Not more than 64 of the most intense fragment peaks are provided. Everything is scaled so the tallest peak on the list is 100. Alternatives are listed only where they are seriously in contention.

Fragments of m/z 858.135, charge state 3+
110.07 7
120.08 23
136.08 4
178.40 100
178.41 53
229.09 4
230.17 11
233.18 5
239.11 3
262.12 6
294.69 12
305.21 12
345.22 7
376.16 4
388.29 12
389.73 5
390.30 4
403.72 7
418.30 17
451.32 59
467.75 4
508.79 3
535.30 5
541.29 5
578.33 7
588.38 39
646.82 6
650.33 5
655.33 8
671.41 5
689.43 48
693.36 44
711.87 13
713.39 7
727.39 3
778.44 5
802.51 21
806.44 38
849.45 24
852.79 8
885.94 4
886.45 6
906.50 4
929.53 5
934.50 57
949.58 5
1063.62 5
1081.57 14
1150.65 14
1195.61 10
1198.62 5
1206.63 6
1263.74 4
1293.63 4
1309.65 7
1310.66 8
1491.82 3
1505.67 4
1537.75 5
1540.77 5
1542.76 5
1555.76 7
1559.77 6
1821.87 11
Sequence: [+304.2071]-LC[+57.0215]DIQFNNLSNFITHK[+304.2071] (confidence 99%)
Molecular formula: C103[13C]14H184N26[15N]4O32S
Calculated mass: 2571.3765 Da
Intensity explained: 58%
Protein: Zinc finger protein ZFPM2 (ZFPM2, Q8WW38)
Residues: 1123-1138
Residues whose order the peaks leave open: none
Identified fragments: y1 (451.32), b5 (934.50), y3 (689.43), b3 (693.36), y2 (588.38), b4 (806.44), immonium F (120.08), y4 (802.51), b1 (418.30), y7 (1150.65), b6 (1081.57), y2²⁺ (294.69), whole tag (305.21), b7 (1195.61), b8 13C (1310.66), b8 (1309.65), y3²⁺ (345.22), immonium H (110.07), b2 (578.33), int FN (262.12), y5 (949.58), y6 (1063.62), y3-H2O (671.41), a4 (778.44), a5 (906.50), int NN (229.09), y8 (1263.74), a1 (390.30), int FNN (376.16), int TH (239.11), y10 (1491.82)

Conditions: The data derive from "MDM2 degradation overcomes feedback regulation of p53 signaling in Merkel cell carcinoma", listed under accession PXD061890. This sample is of Homo sapiens origin. Cleaved with trypsin. The instrument was Orbitrap Fusion Lumos, and the fragmentation method was HCD.